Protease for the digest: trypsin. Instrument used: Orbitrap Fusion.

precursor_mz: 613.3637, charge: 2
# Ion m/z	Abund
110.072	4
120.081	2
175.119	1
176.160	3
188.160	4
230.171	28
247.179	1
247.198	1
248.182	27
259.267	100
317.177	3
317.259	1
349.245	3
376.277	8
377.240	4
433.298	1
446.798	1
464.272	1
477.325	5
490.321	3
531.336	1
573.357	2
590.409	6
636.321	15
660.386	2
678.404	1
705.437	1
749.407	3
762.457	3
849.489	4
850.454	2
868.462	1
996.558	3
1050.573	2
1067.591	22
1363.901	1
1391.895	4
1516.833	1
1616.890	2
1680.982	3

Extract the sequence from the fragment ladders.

Given a precursor m/z of 613.3637 and a charge of 2+, the neutral mass equals 1224.713 Da.

y ions, from the C-terminus, starting at water plus a proton (19.018):
y1 376.277: +357.259 = K(+229.16)
y2 477.325: +101.048 = T
y3 590.409: +113.084 = L/I
y4 705.437: +115.028 = D
y5 762.457: +57.020 = G
y6 849.489: +87.032 = S
The last y ion falls 376.23 short of MH+, which corresponds to F with the terminal +229.16

b ions read from the N-terminal end; the starting point is a proton (1.007):
b1 377.240: +376.233 = F with the terminal +229.16
b2 464.272: +87.032 = S
b4 636.321: +172.049 = maybe D + G; order not shown
b5 749.407: +113.086 = L/I
b6 850.454: +101.047 = T
Final b -> MH+ less water: 357.26 = K(+229.16)

This spectrum was matched to (tmt)-FSGDITK(tmt), which has a computed mass of 1224.712 Da. These steps cannot tell L from I.

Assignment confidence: confident, 99%
Peak annotations: 230.171 = tag ion; 636.321 = b4+; 376.277 = y1+; 590.409 = y3+; 477.325 = y2+; 849.489 = y6+; 377.240 = b1+; 349.245 = a1+; 762.457 = y5+; 749.407 = b5+; 120.081 = immonium F; 850.454 = b6+; 464.272 = b2+; 705.437 = y4+